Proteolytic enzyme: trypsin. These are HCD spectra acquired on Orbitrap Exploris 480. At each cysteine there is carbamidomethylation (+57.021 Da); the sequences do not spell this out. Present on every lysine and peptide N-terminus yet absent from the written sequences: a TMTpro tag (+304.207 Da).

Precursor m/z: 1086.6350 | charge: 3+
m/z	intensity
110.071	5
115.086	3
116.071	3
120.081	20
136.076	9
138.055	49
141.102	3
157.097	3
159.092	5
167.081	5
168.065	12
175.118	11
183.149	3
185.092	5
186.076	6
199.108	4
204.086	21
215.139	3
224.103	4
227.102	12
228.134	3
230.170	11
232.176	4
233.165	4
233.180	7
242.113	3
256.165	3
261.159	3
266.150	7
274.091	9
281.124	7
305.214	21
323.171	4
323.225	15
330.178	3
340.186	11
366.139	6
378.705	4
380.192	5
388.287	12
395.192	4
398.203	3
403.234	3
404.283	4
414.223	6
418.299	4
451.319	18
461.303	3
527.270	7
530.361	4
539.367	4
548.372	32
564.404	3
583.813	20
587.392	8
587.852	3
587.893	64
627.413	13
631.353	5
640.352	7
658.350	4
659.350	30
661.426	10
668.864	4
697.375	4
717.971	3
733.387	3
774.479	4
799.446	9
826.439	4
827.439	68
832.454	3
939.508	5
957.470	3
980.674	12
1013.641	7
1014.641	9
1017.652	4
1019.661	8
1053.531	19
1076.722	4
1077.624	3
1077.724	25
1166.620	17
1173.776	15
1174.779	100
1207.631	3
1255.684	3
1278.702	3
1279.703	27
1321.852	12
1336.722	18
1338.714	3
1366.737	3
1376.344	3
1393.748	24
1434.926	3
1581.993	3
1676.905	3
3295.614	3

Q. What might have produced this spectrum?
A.
  PPCPAPELLGGPSVFLFPPKPK | secure, 99%

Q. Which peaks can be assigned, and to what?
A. {"imm(F)": 120.081, "int PS-CO": 157.097, "int PS-H2O": 167.081, "int PS": 185.092, "int PE-CO": 199.108, "int GPS-H2O": 224.103, "int PE": 227.102, "int LGG": 228.134, "int FL-CO": 233.165, "int GPS": 242.113, "int FL": 261.159, "int PAP": 266.150, "intact tag": 305.214, "int PEL": 340.186, "int PAPE": 395.192, "y1+": 451.319, "y2-H2O+": 530.361, "y4++": 539.367, "y2+": 548.372, "y5++": 587.893, "int PPK": 627.413, "a3+": 631.353, "b3+": 659.350, "y6++": 661.426, "y7++": 717.971, "int FPPK": 774.479, "a5+": 799.446, "b5+": 827.439, "y3+": 980.674, "b7+": 1053.531, "y4+": 1077.724, "b8+": 1166.620, "y5+": 1174.779, "b9+": 1279.703, "y6+": 1321.852, "b10+": 1336.722, "b11+": 1393.748, "y7+": 1434.926, "y8+": 1581.993, "b14+": 1676.905}

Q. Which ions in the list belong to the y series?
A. y1, y2, y3, y4, y5, y6, y7 and y8.

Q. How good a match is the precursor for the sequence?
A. That is an error of -1.1 ppm, since the calculated m/z is 1086.6362.